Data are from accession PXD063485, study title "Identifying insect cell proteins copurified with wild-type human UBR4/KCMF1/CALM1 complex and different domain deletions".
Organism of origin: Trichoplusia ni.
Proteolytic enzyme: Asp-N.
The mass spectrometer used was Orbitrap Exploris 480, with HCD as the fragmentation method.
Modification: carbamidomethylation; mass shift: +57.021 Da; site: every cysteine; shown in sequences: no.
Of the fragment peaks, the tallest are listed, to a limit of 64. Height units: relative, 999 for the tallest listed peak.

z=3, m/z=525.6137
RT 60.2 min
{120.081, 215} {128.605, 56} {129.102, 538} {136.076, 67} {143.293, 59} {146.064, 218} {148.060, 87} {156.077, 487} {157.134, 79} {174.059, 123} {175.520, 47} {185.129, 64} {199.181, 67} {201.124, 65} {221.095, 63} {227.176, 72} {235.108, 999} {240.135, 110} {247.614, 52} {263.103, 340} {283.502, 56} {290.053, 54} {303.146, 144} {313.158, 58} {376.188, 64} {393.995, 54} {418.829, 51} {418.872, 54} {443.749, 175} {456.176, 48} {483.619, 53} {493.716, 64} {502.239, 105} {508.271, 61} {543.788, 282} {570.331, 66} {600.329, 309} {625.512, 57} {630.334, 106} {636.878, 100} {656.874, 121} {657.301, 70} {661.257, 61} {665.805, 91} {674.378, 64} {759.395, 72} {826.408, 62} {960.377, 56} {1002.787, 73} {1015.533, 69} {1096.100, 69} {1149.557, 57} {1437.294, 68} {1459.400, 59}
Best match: DFLLAEKQKAQFH (high)
Mods: none | Elemental formula: C73H111N19O20 | Mass error: -3.8 ppm | Explained intensity: 56% | Source protein: Mitochondrial import inner membrane translocase subunit (LOC113507331, A0A7E5X0K6) | Residues: 19-31 | Cleavage: one end was not made by the enzyme
Annotation: 235.108 -> a2 | 156.077 -> y1 | 263.103 -> b2 | 600.329 -> y10^2 | 543.788 -> y9^2 | 120.081 -> immonium F | 443.749 -> y7^2 | 303.146 -> y2 | 656.874 -> y11^2 | 630.334 -> y5 | 502.239 -> y4 | 157.134 -> internal LA-28 | 227.176 -> internal LL | 1015.533 -> y8 | 199.181 -> internal LL-28 | 376.188 -> b3 | 185.129 -> internal LA | 508.271 -> y8^2